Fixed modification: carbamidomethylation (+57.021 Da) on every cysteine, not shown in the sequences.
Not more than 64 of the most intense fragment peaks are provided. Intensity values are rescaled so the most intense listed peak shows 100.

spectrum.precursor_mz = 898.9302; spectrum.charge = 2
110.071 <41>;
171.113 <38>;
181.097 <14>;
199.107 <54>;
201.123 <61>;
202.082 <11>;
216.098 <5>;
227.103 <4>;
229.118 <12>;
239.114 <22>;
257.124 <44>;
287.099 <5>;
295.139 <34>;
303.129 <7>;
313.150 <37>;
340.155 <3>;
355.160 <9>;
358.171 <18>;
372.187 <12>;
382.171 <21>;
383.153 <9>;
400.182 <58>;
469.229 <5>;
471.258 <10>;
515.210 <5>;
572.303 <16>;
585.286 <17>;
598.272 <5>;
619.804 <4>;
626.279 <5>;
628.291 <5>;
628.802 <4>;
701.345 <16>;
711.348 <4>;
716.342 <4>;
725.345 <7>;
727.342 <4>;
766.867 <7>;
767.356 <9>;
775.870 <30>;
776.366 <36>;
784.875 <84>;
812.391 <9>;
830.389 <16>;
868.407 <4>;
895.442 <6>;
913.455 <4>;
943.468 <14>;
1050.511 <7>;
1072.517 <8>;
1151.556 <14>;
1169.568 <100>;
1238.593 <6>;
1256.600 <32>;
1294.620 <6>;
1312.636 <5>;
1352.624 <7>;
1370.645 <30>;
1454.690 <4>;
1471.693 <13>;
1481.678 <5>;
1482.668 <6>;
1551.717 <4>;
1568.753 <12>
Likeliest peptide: DIPTNSPELEETLTHT (confidence 0.99)
Modified residues: none
Mass error: -1.0 ppm
Matched intensity: 87%
Bonds covered: 13 of 15
Stretches of unproven order: D1-I2, H15-T16
Peak assignments: 110.071 [H immonium], 171.113 [internal PT-CO], 181.097 [internal PT-H2O], 199.107 [internal PT], 201.123 [a2], 202.082 [internal NS], 216.098 [internal TN], 227.103 [internal PE], 229.118 [b2], 239.114 [y2-H2O], 257.124 [y2], 295.139 [internal PTN-H2O], 303.129 [internal TNS], 313.150 [internal PTN], 358.171 [y3], 400.182 [internal PTNS], 469.229 [internal PELE], 471.258 [y4], 572.303 [y5], 585.286 [y10^2], 598.272 [internal PELEE], 619.804 [y11-H2O^2], 626.279 [internal PTNSPE], 628.291 [b6], 628.802 [y11^2], 701.345 [y6], 725.345 [b7], 727.342 [y13-H2O^2], 775.870 [y14-H2O^2], 776.366 [y14-NH3^2], 784.875 [y14^2], 830.389 [y7], 943.468 [y8], 1072.517 [y9], 1151.556 [y10-H2O], 1169.568 [y10], 1238.593 [y11-H2O], 1256.600 [y11], 1352.624 [y12-H2O], 1370.645 [y12], 1471.693 [y13], 1551.717 [y14-NH3], 1568.753 [y14]

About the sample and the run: The analysed material came from Homo sapiens. Sample details: material: urine; clinical group: healthy; extract: protein fraction (ultrafiltration retentate, digested); fraction: fraction 3-5; method: LC-MS/MS, Q Exactive. Ion dissociation was performed by HCD.